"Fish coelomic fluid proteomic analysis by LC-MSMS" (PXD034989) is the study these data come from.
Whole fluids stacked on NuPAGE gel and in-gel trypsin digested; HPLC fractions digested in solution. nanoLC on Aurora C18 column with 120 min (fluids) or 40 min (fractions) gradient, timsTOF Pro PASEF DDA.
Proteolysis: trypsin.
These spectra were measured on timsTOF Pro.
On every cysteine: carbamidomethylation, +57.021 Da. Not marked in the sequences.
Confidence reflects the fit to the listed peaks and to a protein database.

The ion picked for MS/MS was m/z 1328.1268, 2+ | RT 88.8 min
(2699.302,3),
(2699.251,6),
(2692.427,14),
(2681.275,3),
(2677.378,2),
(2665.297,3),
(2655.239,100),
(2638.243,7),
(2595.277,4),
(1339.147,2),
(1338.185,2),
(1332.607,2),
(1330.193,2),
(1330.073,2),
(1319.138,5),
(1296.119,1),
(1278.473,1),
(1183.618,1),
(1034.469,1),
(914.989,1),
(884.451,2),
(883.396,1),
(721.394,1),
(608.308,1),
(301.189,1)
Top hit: FQLEAFM(ox)FQGGDSPSIYITCTVK - 0.60
Observed mass: 2654.239 Da
Fragment assignments:
* 2655.239 = p
* 1319.138 = p-H2O++
* 884.451 = y7
* 1296.119 = p-CH4SO++
* 883.396 = b7
* 721.394 = y6
* 608.308 = y5